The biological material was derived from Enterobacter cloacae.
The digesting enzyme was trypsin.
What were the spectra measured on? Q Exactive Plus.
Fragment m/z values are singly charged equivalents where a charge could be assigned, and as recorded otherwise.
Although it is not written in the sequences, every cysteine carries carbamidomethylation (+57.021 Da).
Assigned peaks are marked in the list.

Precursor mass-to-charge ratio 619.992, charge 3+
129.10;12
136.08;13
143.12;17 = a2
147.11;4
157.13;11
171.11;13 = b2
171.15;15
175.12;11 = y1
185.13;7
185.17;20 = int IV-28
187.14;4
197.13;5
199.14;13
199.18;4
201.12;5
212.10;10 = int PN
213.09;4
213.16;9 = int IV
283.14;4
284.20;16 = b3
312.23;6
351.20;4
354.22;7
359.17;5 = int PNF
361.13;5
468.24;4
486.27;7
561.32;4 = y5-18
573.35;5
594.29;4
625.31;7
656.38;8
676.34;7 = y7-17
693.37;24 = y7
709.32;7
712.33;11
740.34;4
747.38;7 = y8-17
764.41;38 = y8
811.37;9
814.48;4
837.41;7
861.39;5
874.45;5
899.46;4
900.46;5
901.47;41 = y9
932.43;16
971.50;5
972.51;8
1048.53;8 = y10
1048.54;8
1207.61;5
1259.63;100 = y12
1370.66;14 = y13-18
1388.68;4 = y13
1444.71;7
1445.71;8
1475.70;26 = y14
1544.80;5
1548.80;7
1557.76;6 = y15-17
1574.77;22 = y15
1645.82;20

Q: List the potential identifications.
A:
- GLIVSEPNFHAGGGIFSR (confidence 99%)